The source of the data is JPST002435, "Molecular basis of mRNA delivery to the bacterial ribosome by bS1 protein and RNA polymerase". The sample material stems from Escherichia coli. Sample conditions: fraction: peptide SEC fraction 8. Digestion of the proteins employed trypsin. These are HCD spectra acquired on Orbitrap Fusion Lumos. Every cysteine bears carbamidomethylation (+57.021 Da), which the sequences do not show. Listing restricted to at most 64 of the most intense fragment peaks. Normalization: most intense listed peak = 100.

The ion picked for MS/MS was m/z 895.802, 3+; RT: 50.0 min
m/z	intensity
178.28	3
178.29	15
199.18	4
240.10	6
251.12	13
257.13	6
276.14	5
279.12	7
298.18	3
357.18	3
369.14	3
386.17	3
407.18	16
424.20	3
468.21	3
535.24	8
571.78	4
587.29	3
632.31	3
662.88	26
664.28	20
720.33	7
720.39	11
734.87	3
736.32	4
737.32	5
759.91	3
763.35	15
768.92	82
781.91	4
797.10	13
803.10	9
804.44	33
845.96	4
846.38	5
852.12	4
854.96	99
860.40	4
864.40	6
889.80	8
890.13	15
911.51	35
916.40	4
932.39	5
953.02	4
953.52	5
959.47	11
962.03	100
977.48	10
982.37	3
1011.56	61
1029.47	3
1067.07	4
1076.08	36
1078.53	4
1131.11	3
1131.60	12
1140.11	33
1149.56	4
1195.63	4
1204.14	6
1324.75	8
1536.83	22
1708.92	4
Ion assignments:
1324.75: y12
662.88: y12++
720.39: y13++
1536.83: y14
768.92: y14++
804.44: y15++
1708.92: y16
854.96: y16++
911.51: y17++
962.03: y18++
1011.56: y19++
1076.08: y20++
1140.11: y21++
1204.14: y22++
803.10: y22+++
852.12: y23+++
279.12: b2
407.18: b3
535.24: b4
664.28: b5
763.35: b6
864.40: b7
977.48: b8
1078.53: b9
1149.56: b10
759.91: y14-H2O++
845.96: y16-H2O++
953.02: y18-H2O++
953.52: y18-NH3++
1067.07: y20-H2O++
1131.11: y21-H2O++
1131.60: y21-NH3++
1195.63: y22-NH3++
846.38: b7-H2O
959.47: b8-H2O
251.12: a2
889.80: parent-H2O+++
890.13: parent-NH3+++
257.13: int QQ
276.14: int FQ
357.18: int QEV
386.17: int QQE
ID: MFQQEVTITAPN(deam)GLHTRPAAQFVK
Reliability: 90%
Competing matches: none
Modified residues: deamidation on N12; Molecular formula: C120H189N33O35S; Monoisotopic mass: 2684.3745 Da; Matched intensity: 88%; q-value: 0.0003; Protein match: Phosphocarrier protein HPr (ptsH, P0AA06); Position in protein: 1-24; Taxon: Escherichia coli; Measured neutral mass: 2684.384 Da